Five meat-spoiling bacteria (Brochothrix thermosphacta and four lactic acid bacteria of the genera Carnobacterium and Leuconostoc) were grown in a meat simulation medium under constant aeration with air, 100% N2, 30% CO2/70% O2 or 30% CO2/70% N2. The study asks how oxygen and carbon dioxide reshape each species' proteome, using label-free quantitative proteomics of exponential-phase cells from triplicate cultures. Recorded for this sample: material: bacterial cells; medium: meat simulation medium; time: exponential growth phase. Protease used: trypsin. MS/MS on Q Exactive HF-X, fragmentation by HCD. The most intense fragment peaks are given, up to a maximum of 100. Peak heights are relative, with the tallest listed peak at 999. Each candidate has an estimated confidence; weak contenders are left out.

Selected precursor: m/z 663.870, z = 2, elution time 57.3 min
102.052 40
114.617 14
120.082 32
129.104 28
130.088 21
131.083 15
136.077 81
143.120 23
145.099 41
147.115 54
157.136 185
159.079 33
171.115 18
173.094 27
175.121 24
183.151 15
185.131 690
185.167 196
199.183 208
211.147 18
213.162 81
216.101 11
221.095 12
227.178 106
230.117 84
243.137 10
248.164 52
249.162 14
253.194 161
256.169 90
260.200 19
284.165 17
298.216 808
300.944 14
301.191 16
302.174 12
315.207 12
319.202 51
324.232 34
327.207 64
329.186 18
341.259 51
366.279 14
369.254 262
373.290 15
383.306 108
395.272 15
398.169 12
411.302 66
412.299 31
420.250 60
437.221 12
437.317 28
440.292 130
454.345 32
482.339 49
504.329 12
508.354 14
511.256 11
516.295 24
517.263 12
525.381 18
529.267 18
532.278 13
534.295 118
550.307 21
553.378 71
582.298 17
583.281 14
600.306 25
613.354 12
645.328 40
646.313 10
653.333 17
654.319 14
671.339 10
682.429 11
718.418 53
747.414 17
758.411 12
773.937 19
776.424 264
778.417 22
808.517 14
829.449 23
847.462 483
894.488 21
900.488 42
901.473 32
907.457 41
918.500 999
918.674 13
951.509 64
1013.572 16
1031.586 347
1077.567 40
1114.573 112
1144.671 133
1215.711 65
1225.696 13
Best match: VIYGFNEMLLK - strong
Modifications: none
Formula: C63H99N13O16S
Calculated mass: 1325.7053 Da
Share of listed intensity explained: 10%
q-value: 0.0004
From protein: HAD-IC family P-type ATPase (KII88_06165, A0AB35FZG1)
Residues: 49-59
Measured neutral mass: 1325.725 Da
Stretches of unproven order: V1-I2, N6-E7
Peak identities:
mz,ion
147.12,y1 +K
260.20,y2 +L
373.29,y3 +L
504.33,y4 +M
747.41,y6 +NE
894.49,y7 +F
951.51,y8 +G
1114.57,y9 +Y
213.16,b2 +VI
129.10,y1-H2O
130.09,y1-NH3
185.17,a2
120.08,immonium F
136.08,immonium Y